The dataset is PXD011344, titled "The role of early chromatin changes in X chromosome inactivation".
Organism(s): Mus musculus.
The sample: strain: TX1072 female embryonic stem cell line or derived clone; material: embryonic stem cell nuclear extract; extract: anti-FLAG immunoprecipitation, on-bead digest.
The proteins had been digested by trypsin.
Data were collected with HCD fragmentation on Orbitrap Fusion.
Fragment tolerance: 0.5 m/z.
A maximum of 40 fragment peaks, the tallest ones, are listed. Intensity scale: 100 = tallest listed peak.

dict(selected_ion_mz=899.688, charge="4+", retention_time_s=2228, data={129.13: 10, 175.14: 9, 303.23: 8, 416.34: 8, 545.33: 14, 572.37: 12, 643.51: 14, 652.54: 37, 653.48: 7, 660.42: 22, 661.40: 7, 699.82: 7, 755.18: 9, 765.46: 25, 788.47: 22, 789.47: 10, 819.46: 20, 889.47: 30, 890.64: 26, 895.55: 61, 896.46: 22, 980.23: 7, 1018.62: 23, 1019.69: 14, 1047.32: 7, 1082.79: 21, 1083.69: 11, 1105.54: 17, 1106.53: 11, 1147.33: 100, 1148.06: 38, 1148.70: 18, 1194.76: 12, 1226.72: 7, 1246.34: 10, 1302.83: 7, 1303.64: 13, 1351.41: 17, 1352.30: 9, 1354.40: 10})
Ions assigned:
175.14  y1
303.23  y2
416.34  y3
545.33  y4
660.42  y5
788.47  y6
889.47  y7
1105.54  y9
1303.64  y11
652.54  y11^2
980.23  y17^2
1194.76  y21^2
1302.83  y23^2
1351.41  y24^2
129.13  b2^2
755.18  b14^2
819.46  b15^2
1047.32  b19^2
1082.79  b20^2
1147.33  b21^2
1246.34  b23^2
1354.40  b25^2
765.46  b7-NH3
1018.62  b18^2 or y8
661.40  y5 iso1
789.47  y6 iso1
1106.53  y9 iso1
Possible sequences: {"KKPEIEGLPSEGDQEERLGAEPTSETQDELQR": 0.99}
PTMs: none | Molecular formula: C149H243N43O60 | Theoretical neutral mass: 3594.7285 Da | Protein's organism: Mus musculus | Order taken from the database: P3-L8, S10-E11, G12-Q14, E16-G19, P22-T23, S24-E25